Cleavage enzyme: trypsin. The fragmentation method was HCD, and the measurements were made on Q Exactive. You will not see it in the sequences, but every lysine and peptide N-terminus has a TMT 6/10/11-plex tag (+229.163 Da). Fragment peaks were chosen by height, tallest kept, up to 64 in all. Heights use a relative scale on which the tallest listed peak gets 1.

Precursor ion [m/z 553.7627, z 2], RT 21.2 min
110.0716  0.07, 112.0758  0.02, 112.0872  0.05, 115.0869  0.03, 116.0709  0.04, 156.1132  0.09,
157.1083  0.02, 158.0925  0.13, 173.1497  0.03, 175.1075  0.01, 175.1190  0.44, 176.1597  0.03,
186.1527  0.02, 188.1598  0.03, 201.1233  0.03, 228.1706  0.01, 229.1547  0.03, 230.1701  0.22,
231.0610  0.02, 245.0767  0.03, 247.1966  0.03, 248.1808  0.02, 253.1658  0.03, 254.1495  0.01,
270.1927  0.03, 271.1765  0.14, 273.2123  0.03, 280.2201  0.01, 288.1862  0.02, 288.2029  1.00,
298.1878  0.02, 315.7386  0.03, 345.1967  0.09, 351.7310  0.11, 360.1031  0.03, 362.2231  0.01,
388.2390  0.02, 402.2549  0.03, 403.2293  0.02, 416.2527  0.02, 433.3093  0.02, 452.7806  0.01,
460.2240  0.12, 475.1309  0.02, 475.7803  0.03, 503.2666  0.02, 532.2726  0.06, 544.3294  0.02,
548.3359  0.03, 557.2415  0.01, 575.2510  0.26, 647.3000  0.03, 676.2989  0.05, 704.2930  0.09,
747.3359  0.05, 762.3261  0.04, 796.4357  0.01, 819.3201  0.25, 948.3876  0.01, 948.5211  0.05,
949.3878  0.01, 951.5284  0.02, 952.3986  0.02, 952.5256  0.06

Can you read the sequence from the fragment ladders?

Precursor: m/z 553.7627; charge: 2+; neutral mass: 1105.511 Da.

y ions, from the C-terminus, starting at water plus a proton (19.018):
y1 175.1190: +156.1012 = R
y2 288.2029: +113.0839 = L/I
y3 403.2293: +115.0264 = D
y4 532.2726: +129.0433 = E
y5 647.3000: +115.0274 = D
y6 762.3261: +115.0261 = D
Delta (MH+ - last y): 344.19 = D with the terminal +229.16

Take a proton (1.007) as the start and read the b series from the N-terminus:
b1 345.1967: +344.1894 = D with the terminal +229.16
b2 460.2240: +115.0273 = D
b3 575.2510: +115.0270 = D
b4 704.2930: +129.0420 = E
b5 819.3201: +115.0271 = D
Taking water and the last b ion from MH+ leaves 269.19 = a gap (could be L/I + R, in either order)

DDDEDLR, calculated mass 1105.509 Da, is the peptide that was matched. Caveat: nothing in these steps tells L from I.

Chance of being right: 0.99
Fragment assignments: 112.0872 [imm(R-NH3)], 157.1083 [y1-H2O], 158.0925 [y1-NH3], 175.1190 [y1], 230.1701 [intact tag], 231.0610 [internal DD], 245.0767 [internal DE], 270.1927 [y2-H2O], 271.1765 [y2-NH3], 288.2029 [y2], 345.1967 [b1], 360.1031 [internal DDE], 403.2293 [y3], 460.2240 [b2], 475.1309 [internal DDED], 532.2726 [y4], 557.2415 [b3-H2O], 575.2510 [b3], 647.3000 [y5], 676.2989 [a4], 704.2930 [b4], 762.3261 [y6], 819.3201 [b5]